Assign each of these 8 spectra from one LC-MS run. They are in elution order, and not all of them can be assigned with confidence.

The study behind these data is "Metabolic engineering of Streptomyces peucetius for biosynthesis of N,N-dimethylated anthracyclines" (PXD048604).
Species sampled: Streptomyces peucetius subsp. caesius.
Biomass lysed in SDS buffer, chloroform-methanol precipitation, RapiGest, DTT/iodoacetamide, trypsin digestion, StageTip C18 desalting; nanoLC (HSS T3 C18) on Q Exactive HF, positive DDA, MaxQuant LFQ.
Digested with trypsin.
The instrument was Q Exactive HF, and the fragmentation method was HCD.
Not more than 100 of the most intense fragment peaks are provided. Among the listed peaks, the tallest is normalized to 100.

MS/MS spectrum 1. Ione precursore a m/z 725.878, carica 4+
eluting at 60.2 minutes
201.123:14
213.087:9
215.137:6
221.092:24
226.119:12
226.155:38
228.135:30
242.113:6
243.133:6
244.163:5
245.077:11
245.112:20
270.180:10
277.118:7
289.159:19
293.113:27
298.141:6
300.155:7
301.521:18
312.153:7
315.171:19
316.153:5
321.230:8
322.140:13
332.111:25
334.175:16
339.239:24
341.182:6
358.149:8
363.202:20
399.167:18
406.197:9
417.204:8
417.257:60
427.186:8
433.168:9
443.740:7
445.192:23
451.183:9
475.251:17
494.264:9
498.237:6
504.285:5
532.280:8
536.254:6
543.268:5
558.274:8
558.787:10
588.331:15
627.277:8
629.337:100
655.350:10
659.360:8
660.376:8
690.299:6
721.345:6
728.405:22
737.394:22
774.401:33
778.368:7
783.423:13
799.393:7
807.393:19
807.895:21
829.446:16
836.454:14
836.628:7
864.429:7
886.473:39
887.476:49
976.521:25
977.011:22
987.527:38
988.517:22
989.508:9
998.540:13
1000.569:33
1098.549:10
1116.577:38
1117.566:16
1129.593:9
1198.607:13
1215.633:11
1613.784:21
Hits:
  AVGYLSDELPKLPWDVETGTVPDKGGR isolated at M+1 (prob. 0.99)
Mods: none; Calculated mass: 2898.4763 Da; Explained intensity: 55%
Peak assignments:
y3 +GGR: 289.159
y4 +K: 417.257
y5 +D: 532.280
y6 +P: 629.337
y6(2+): 315.171
y7 +V: 728.405
y8 +T: 829.446
y9 +G: 886.473
y9(2+): 443.740
y10 +T: 987.527
y10(2+): 494.264
y11 +E: 1116.577
y11(2+): 558.787
y12 +V: 1215.633
y15 +PWD: 1613.784
y15(2+): 807.393
y18(2+) +PKL: 976.521
y22(2+): 1198.607
y22(3+): 799.393
b3 +AVG: 228.135
b5 +YL: 504.285
y11-H2O: 1098.549
int(VPD): 312.153
int(SDE): 332.111
int(GYL): 334.175
int(LPK): 339.239
int(PDK): 341.182
int(PWD): 399.167
int(LSDE): 445.192
int(PWDV): 498.237
int(PWDVE): 627.277
int(PKLPWD): 737.394
y15(2+) M+1: 807.895
y9 M+1: 887.476

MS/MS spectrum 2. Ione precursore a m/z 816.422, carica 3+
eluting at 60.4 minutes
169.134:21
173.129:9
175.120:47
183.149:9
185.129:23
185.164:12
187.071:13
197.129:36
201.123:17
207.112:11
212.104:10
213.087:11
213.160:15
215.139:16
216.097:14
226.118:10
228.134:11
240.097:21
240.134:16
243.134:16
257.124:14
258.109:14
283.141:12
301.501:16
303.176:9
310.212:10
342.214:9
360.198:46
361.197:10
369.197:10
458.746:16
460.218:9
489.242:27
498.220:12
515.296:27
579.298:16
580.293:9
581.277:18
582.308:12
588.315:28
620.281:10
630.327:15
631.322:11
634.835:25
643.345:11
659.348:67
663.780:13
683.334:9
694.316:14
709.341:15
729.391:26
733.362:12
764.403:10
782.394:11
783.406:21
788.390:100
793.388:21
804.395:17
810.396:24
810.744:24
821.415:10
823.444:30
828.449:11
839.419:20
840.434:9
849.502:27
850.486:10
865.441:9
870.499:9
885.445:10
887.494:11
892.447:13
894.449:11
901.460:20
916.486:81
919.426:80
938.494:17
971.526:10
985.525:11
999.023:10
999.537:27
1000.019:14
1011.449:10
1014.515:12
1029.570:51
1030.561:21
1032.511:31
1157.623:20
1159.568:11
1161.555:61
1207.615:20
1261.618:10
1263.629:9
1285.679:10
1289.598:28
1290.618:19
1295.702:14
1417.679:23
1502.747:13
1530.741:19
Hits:
  YANRDLADLEQQLKEAVEGGAR isolated at M+1 (prob. 0.99)
Mods: none; Calculated mass: 2445.2248 Da; Explained intensity: 56%
Peak assignments:
y1 +R: 175.120
y3 +GA: 303.176
y4 +G: 360.198
y5 +E: 489.242
y6 +V: 588.315
y7 +A: 659.348
y8 +E: 788.390
y9 +K: 916.486
y9(2+): 458.746
y10 +L: 1029.570
y10(2+): 515.296
y11 +Q: 1157.623
y12 +Q: 1285.679
y12(2+): 643.345
y14(2+) +LE: 764.403
b5: 620.281
b6 +L: 733.362
b7 +A: 804.395
b8 +D: 919.426
b8(2+): 460.218
b9 +L: 1032.511
b10 +E: 1161.555
b10(2+): 581.277
b11 +Q: 1289.598
b12 +Q: 1417.679
b12(2+): 709.341
b13 +L: 1530.741
b15(2+) +KE: 894.449
y12-NH3(2+): 634.835
b9-H2O: 1014.515
b14-NH3(2+): 821.415
b15-H2O(2+): 885.445
a2: 207.112
a11: 1261.618
p-NH3(3+): 810.396
int(LA): 185.129
int(AD): 187.071
int(LE-CO): 215.139
int(EQ-H2O): 240.097
int(LE): 243.134
int(QQ): 257.124
int(EQ): 258.109

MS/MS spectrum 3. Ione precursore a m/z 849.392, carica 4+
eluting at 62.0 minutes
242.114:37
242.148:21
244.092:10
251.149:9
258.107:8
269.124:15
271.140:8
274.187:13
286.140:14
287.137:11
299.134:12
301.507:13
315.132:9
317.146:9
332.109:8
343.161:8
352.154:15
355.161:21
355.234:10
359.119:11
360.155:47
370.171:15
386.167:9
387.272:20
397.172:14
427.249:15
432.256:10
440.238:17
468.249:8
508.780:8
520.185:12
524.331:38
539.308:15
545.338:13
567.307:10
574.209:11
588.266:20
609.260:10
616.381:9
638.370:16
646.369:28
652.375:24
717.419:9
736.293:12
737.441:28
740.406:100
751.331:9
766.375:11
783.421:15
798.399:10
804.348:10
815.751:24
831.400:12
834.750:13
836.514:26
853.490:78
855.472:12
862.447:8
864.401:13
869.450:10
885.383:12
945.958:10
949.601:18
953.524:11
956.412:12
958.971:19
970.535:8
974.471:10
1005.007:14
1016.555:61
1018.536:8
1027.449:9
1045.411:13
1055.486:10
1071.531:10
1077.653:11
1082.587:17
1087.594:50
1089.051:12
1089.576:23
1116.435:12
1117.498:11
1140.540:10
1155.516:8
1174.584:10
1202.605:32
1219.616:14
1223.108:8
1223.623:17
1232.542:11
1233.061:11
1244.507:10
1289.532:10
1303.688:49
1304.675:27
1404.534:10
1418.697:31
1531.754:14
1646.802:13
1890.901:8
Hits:
  TSAGAADGDAIHFEC[Carbamidomethyl]PFDLDTDAYLSEHLVR isolated at M+1 (prob. 0.99)
Mods: carbamidomethylation on C15; Calculated mass: 3392.5255 Da; Explained intensity: 42%
Peak assignments:
y2 +VR: 274.187
y3 +L: 387.272
y4 +H: 524.331
y6 +SE: 740.406
y7 +L: 853.490
y7(2+): 427.249
y8 +Y: 1016.555
y8(2+): 508.780
y9 +A: 1087.594
y10 +D: 1202.605
y12 +DT: 1418.697
y14 +DL: 1646.802
y16 +PF: 1890.901
y16(2+): 945.958
b4: 317.146
y19-NH3(2+): 1155.516
b3-H2O: 242.114
b4-H2O: 299.134
b5-H2O: 370.171
int(ADG): 244.092
int(AAD): 258.107
int(AGAA): 271.140
int(SAGA): 287.137
int(GAAD): 315.132
int(DTD): 332.109
int(ADGD): 359.119
int(PFD): 360.155
int(C[Carbamidomethyl]PFD): 520.185
int(HFEC[Carbamidomethyl]): 574.209
int(PFDLD): 588.266

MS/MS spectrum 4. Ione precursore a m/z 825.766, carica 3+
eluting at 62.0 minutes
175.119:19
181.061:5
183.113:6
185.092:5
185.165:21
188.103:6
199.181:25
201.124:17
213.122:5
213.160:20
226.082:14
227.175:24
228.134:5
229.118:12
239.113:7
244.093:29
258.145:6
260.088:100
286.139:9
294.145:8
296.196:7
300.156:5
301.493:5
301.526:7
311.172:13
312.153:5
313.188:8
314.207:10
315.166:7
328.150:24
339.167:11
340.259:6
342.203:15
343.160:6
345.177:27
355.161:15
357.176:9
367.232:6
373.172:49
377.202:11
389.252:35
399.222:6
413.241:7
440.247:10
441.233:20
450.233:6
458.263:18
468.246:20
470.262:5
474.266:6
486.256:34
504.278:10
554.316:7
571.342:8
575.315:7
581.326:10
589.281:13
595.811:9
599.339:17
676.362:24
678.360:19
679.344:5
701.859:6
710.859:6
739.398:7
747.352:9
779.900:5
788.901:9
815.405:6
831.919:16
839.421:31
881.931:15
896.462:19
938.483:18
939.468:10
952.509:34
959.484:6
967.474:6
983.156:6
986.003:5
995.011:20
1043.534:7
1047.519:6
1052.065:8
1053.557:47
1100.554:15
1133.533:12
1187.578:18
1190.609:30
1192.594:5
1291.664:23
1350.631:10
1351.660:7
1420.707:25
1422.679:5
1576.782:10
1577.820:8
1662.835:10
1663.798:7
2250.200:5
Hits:
  SGDLLLLDAGVETHTLYTADITR isolated at M+1 (prob. 0.99)
Mods: none; Calculated mass: 2473.2700 Da; Explained intensity: 63%
Peak assignments:
y1 +R: 175.119
y3 +IT: 389.252
y4 +D: 504.278
y5 +A: 575.315
y6 +T: 676.362
y7 +Y: 839.421
y8 +L: 952.509
y9 +T: 1053.557
y10 +H: 1190.609
y10(2+): 595.811
y11 +T: 1291.664
y12 +E: 1420.707
y12(2+): 710.859
y14 +GV: 1576.782
y14(2+): 788.901
y16(2+) +DA: 881.931
y17(2+) +L: 938.483
y18(2+) +L: 995.011
b3 +SGD: 260.088
b4 +L: 373.172
b5 +L: 486.256
b6 +L: 599.339
b19(2+): 986.003
y14-H2O(2+): 779.900
b4-H2O: 355.161
b5-H2O: 468.246
b6-H2O: 581.326
a4: 345.177
a5: 458.263
a6: 571.342
int(LL-CO): 199.181
int(DL-CO): 201.124
int(LL): 227.175
int(AGV): 228.134
int(DL): 229.118
int(TH): 239.113
int(DAG): 244.093
int(GDL): 286.139
int(LDA): 300.156
int(LLL): 340.259
int(DLL): 342.203
int(DAGV): 343.160
int(LDAG): 357.176
int(GDLL): 399.222
int(LLDA): 413.241

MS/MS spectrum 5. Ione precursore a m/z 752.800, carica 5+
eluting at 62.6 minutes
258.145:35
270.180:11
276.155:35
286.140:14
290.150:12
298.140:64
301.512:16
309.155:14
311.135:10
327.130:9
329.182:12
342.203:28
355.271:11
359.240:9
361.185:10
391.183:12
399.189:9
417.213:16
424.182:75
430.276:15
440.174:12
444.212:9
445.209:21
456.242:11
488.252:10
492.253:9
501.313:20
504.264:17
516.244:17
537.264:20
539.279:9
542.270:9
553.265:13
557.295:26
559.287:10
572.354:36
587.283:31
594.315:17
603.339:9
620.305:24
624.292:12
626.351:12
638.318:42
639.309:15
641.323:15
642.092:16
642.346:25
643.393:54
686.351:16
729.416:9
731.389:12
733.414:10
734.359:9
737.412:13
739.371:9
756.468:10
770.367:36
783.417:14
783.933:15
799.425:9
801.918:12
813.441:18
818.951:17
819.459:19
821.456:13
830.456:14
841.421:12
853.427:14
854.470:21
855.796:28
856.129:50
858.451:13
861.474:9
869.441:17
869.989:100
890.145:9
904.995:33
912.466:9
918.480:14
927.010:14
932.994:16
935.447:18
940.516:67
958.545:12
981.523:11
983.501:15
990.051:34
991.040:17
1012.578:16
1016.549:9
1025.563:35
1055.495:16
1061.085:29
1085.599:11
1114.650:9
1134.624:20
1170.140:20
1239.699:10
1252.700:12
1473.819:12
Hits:
  DLINTPPNDLTPEAFAAVATAAGKEHGVKVQVLDEK isolated at M+1 (prob. 0.95)
Mods: none; Calculated mass: 3757.9527 Da; Explained intensity: 52%
Peak assignments:
y2 +EK: 276.155
y3 +D: 391.183
y4 +L: 504.264
y5 +V: 603.339
y6 +Q: 731.389
y7 +V: 830.456
y8 +K: 958.545
y10 +GV: 1114.650
y11(2+) +H: 626.351
y15(2+): 818.951
y16(2+) +A: 854.470
y17(2+) +T: 904.995
y18(2+) +A: 940.516
y19(2+) +V: 990.051
y20(2+) +A: 1025.563
y21(2+) +A: 1061.085
y22(2+) +F: 1134.624
y23(2+) +A: 1170.140
y25(3+) +PE: 855.796
b3 +DLI: 342.203
b4 +N: 456.242
b5 +T: 557.295
y2-H2O: 258.145
y7-NH3: 813.441
y19-NH3(2+): 981.523
y20-H2O(2+): 1016.549
b5-H2O: 539.279
b7-NH3: 734.359
int(AFA): 290.150
int(PEA): 298.140
int(PPN): 309.155
int(PND): 327.130
int(INT): 329.182
int(AFAA): 361.185
int(TPEA): 399.189
int(PPND): 424.182
int(NDLT): 444.212
int(PEAF): 445.209
int(PEAFA): 516.244
int(PPNDL): 537.264
int(PEAFAA): 587.283
int(PPNDLT): 638.318
y15(2+) M+1: 819.459
y25(3+) M+1: 856.129

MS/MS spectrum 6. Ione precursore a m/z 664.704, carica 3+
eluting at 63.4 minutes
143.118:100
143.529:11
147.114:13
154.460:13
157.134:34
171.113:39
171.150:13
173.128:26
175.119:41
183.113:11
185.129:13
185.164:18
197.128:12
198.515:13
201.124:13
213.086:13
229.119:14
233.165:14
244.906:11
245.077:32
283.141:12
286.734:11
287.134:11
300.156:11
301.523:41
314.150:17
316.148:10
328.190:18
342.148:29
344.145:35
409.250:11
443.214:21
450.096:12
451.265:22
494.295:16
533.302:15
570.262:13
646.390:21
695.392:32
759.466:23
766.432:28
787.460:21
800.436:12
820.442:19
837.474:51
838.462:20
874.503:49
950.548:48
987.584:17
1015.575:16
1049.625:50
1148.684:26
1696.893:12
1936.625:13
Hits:
  GLETVDEVVVLAAGHVVQR isolated at M+1 (prob. 0.99)
Mods: none; Calculated mass: 1990.0847 Da; Explained intensity: 42%
Peak assignments:
y1 +R: 175.119
y6: 695.392
y7 +A: 766.432
y8 +A: 837.474
y9 +L: 950.548
y10 +V: 1049.625
y11 +V: 1148.684
b2 +GL: 171.113
b3 +E: 300.156
y8-NH3: 820.442
a2: 143.118
int(TVD): 316.148
int(VDE): 344.145
int(VDEV): 443.214

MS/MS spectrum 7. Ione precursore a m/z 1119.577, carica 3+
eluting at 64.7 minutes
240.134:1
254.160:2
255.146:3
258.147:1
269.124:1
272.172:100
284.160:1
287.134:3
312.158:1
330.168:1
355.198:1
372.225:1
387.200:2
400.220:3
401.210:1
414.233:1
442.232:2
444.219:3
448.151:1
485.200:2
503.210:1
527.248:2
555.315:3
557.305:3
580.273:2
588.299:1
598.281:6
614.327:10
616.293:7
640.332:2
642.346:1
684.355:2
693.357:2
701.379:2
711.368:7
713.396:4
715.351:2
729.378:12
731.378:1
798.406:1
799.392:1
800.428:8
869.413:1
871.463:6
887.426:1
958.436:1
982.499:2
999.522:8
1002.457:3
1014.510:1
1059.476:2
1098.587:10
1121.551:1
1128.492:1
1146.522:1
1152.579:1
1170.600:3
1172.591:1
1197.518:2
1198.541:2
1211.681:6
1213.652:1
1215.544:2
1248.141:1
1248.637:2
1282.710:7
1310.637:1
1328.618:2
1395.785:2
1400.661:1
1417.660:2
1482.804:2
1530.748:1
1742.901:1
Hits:
  LSGAASELPSTGVLC[Carbamidomethyl]TAN[Deamidated]GSSIAIVQASVGLGDPR (prob. 0.80)
  LSGAASELPSTGVLC[Carbamidomethyl]TANGSSIAIVQASVGLGDPR isolated at M+1 (prob. 0.05)
Peak assignments for the leading candidate:
y2 +PR: 272.172
y3 +D: 387.200
y4 +G: 444.219
y5 +L: 557.305
y6 +G: 614.327
y7 +V: 713.396
y8 +S: 800.428
y9 +A: 871.463
y10 +Q: 999.522
y11 +V: 1098.587
y12 +I: 1211.681
y13 +A: 1282.710
y14 +I: 1395.785
b3 +LSG: 258.147
b5 +AA: 400.220
b7 +SE: 616.293
b8 +L: 729.378
b11 +PST: 1014.510
b13 +GV: 1170.600
y2-H2O: 254.160
y2-NH3: 255.146
y10-NH3: 982.499
b3-H2O: 240.134
b7-H2O: 598.281
b8-H2O: 711.368
b13-H2O: 1152.579
a5: 372.225
a7: 588.299
a8: 701.379
int(QAS-H2O): 269.124
int(QAS): 287.134
int(SEL-H2O): 312.158
int(SEL): 330.168
int(PSTGV): 442.232
int(C[Carbamidomethyl]TAN[Deamidated]): 448.151
int(PSTGVL): 555.315

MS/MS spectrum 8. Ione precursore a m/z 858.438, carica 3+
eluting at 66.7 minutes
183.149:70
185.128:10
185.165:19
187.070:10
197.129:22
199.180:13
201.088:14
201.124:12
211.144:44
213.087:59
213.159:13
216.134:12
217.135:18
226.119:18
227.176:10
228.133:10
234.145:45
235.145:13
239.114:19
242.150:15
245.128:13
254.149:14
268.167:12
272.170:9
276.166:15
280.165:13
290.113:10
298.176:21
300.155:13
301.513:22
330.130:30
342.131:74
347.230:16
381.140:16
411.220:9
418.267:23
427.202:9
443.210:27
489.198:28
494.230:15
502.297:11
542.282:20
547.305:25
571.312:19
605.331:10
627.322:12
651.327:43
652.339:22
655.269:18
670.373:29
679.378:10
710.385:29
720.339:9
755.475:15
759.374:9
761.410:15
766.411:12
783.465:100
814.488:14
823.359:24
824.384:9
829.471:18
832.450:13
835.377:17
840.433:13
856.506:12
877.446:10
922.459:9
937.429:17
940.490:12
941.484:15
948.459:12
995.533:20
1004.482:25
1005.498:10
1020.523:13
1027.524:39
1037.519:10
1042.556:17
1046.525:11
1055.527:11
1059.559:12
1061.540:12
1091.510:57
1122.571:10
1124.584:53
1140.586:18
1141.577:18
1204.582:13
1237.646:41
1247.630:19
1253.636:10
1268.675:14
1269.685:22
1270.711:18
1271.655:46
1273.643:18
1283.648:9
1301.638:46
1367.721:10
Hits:
  KLVDDVLPDEFPLSM[Oxidation]FYEALSK isolated at M+1 (prob. 0.99)
Mods: oxidation on M15; Calculated mass: 2571.2818 Da; Explained intensity: 42%
Peak assignments:
y2 +SK: 234.145
y3 +L: 347.230
y4 +A: 418.267
y5 +E: 547.305
y6 +Y: 710.385
y8 +M[Oxidation]F: 1004.482
y9 +S: 1091.510
y10 +L: 1204.582
y11 +P: 1301.638
y11(2+): 651.327
b5: 571.312
b6 +V: 670.373
b7 +L: 783.465
b9 +PD: 995.533
b10 +E: 1124.584
b11 +F: 1271.655
y2-H2O: 216.134
y4-NH3(2+): 201.124
y8-NH3(2+): 494.230
y11-CH4SO: 1237.646
y11-H2O: 1283.648
b11-H2O: 1253.636
b11-H2O(2+): 627.322
int(PLS-H2O): 280.165
int(PLS): 298.176
int(VDD): 330.130
int(PDE): 342.131
int(PDEF): 489.198